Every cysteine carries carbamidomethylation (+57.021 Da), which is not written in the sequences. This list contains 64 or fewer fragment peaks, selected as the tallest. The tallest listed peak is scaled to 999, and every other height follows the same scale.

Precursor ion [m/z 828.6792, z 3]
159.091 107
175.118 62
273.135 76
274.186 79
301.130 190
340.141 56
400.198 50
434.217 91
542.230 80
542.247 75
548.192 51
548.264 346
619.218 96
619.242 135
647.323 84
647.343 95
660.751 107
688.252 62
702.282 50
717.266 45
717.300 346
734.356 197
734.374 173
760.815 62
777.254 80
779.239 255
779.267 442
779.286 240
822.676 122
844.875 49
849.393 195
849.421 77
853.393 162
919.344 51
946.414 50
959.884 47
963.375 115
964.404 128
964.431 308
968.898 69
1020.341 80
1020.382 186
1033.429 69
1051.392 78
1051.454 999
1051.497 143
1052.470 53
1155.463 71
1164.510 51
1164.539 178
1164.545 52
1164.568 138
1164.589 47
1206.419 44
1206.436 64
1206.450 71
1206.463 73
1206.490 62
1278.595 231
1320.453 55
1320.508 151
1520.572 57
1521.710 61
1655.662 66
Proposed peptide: HYSCACPSGWNLSDDSVNCVR (prob. 0.99)
PTMs: only the fixed ones
Bonds covered: 17 of 20
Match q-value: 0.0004
Precursor neutral mass: 2483.016 Da
Stretches of unproven order: H1-Y2, S3-C4, P7-S8
Assignments:
m/z 1051.454: y9
m/z 779.267: b6
m/z 548.264: y4
m/z 717.300: b12²⁺
m/z 1278.595: y11
m/z 734.356: y6
m/z 849.393: y7
m/z 301.130: b2
m/z 1020.382: b9
m/z 1164.539: y10
m/z 853.393: y15²⁺
m/z 1320.508: b11
m/z 964.404: y8
m/z 822.676: prec-H2O³⁺
m/z 660.751: b11²⁺
m/z 159.091: imm W
m/z 619.218: b5
m/z 434.217: y3
m/z 647.323: y5
m/z 274.186: y2
m/z 273.135: a2
m/z 1155.463: b20²⁺
m/z 1206.450: b10
m/z 1033.429: y9-H2O
m/z 968.898: b17²⁺
m/z 760.815: b13²⁺
m/z 175.118: y1
m/z 1521.710: y13
m/z 548.192: b4
m/z 919.344: b16²⁺
m/z 946.414: y8-H2O
m/z 844.875: y15-NH3²⁺
m/z 959.884: b17-H2O²⁺

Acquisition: The material is from Rattus rattus. Digestion enzyme: trypsin. Run on TripleTOF 5600.